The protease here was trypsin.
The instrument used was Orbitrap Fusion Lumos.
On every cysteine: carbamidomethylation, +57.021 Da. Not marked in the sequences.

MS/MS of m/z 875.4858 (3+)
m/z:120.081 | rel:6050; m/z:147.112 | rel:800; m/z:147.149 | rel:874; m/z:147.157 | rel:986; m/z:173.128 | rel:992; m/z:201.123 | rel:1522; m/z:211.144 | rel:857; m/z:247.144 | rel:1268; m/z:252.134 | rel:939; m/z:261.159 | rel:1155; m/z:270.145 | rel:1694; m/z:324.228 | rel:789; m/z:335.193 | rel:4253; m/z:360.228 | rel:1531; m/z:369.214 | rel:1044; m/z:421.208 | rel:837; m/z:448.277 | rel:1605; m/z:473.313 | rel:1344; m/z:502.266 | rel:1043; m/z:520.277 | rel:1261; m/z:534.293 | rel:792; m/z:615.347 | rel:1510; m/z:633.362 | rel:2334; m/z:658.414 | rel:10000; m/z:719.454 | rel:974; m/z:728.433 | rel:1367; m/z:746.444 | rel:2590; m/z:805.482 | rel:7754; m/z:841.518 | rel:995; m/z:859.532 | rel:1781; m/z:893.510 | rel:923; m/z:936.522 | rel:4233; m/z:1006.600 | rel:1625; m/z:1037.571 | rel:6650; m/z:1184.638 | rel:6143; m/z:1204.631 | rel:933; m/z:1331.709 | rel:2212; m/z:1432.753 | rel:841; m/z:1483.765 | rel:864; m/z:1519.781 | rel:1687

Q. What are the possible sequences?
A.
1. ISSVFVILFVSTFFTMFPLISTK (confidence 0.99)

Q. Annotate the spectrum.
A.
- 120.081: imm F
- 147.112: y1
- 173.128: a2
- 201.123: b2
- 211.144: int. PL
- 247.144: int. VF
- 261.159: int. LF
- 270.145: b3-H2O
- 324.228: int. PLI
- 335.193: y3
- 360.228: int. FVI
- 369.214: b4-H2O
- 421.208: int. SSVF
- 448.277: y4
- 473.313: int. FVIL
- 534.293: b5
- 615.347: b6-H2O
- 633.362: b6
- 658.414: y6
- 728.433: b7-H2O
- 746.444: b7
- 805.482: y7
- 841.518: b8-H2O
- 859.532: b8
- 936.522: y8
- 1006.600: b9
- 1037.571: y9
- 1184.638: y10
- 1331.709: y11
- 1432.753: y12
- 1519.781: y13

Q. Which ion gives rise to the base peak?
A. Identity of m/z 658.414: y6 - the last 6 residues (PLISTK), charge 1+.